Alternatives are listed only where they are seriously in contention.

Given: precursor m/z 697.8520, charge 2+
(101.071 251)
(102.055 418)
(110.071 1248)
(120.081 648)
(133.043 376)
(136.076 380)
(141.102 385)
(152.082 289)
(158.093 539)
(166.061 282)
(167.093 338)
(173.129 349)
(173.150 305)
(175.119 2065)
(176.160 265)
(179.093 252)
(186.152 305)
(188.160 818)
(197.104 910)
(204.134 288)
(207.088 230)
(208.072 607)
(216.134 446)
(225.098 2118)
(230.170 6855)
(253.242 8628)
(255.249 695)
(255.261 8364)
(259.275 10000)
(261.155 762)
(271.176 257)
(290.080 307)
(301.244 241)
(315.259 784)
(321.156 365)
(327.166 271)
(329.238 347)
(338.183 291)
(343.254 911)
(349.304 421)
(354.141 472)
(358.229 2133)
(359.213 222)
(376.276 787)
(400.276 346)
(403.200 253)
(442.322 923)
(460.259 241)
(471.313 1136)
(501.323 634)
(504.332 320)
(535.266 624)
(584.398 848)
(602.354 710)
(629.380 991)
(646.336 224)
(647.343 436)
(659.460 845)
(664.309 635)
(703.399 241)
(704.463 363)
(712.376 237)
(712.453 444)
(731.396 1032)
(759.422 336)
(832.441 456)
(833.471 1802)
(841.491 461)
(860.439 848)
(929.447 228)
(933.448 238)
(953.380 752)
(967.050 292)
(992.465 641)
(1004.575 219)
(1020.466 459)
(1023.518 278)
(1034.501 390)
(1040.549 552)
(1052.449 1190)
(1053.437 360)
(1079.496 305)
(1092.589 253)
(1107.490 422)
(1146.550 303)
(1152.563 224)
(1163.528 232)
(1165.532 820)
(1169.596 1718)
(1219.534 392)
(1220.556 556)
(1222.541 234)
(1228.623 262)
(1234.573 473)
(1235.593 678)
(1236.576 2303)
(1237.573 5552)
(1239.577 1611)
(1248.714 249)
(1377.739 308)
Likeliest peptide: (+229.16)-LVC(+57.02)EEC(+57.02)SLR [0.90]
Modified residues: a TMT 6/10/11-plex tag on the N-terminus, carbamidomethylation on C3 and carbamidomethylation on C6
Formula: C54[13C]4H100N15[15N]O19S2
Mass error: -0.2 ppm
Matched intensity: 21%
Bond coverage: 7 of 8
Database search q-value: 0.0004
Neutral mass: 1393.689 Da
Order taken from the database: S7-L8
Labelled peaks:
102.06  immonium E
133.04  immonium C(cam)
158.09  y1-NH3
175.12  y1
230.17  whole tag
271.18  y2-NH3
315.26  a1
343.25  b1
442.32  b2
535.27  y4
602.35  b3
664.31  y5
703.40  a4
731.40  b4
832.44  a5
860.44  b5
953.38  y7
1020.47  b6
1052.45  y8

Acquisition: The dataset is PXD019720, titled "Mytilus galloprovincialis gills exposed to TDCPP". Organism(s): Mytilus galloprovincialis. Gill proteins extracted in urea/thiourea/CHAPS, pooled (4 gills), acetone-precipitated, reduced, alkylated, trypsin-digested, TMT6plex-labelled, high-pH reversed-phase fractionated (8 fractions); nanoLC-MS/MS on an LTQ Orbitrap Elite. For digestion, trypsin was used. The instrument was LTQ Orbitrap Elite.